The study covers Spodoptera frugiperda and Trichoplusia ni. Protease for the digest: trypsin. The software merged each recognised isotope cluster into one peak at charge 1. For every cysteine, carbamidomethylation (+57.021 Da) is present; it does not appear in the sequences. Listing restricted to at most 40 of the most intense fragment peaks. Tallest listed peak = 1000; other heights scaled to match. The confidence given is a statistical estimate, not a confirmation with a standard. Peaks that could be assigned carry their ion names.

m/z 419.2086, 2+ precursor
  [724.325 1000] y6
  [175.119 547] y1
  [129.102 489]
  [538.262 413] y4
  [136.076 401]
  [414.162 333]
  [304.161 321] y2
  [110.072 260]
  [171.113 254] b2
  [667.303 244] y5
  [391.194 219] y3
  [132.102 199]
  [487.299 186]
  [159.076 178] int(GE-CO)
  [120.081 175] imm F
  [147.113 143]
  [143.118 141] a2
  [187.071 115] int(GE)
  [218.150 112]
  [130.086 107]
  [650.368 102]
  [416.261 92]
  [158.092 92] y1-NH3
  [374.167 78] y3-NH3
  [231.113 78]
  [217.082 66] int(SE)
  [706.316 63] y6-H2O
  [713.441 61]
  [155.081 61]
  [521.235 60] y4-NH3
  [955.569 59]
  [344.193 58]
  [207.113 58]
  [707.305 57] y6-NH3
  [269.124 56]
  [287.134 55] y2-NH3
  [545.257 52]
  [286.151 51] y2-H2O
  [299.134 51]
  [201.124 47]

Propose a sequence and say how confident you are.
LGEFSER (0.99)

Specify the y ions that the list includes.
y1, y2, y3, y4, y5 and y6.